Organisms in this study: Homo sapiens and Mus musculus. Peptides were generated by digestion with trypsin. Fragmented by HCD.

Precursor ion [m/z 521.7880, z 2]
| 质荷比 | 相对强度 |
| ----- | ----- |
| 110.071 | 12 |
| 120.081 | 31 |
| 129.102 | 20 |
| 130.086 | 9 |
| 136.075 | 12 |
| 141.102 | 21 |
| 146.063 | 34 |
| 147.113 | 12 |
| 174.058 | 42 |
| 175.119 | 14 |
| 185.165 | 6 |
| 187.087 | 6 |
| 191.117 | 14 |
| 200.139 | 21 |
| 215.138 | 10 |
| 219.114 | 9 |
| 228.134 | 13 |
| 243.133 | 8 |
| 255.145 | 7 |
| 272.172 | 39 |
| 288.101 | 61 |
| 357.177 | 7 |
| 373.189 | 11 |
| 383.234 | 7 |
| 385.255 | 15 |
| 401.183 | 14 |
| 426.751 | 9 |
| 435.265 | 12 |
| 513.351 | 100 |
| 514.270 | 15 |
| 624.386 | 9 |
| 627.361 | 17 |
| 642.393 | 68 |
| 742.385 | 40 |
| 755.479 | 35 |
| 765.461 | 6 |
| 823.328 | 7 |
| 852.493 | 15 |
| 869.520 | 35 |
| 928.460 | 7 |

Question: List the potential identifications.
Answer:
#1 (ac)-MNLEPLRK	very high

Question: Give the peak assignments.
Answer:
129.102: y1-H2O+
130.086: y1-NH3+
146.063: a1+
147.113: y1+
174.058: b1+
200.139: internal-NL-CO
215.138: internal-LE-CO
228.134: internal-NL
243.133: internal-LE
288.101: b2+
357.177: internal-NLE
373.189: a3+
401.183: b3+
426.751: y7-NH3++
435.265: y7++
513.351: y4+
624.386: y5-H2O+
642.393: y5+
755.479: y6+
852.493: y7-NH3+
869.520: y7+

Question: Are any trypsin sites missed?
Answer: 1 missed: after R7.

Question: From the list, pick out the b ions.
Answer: b1, b2 and b3.

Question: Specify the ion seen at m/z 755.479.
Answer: The peak at m/z 755.479 comes from y6+, that is, the last 6 residues (LEPLRK), charge 1+.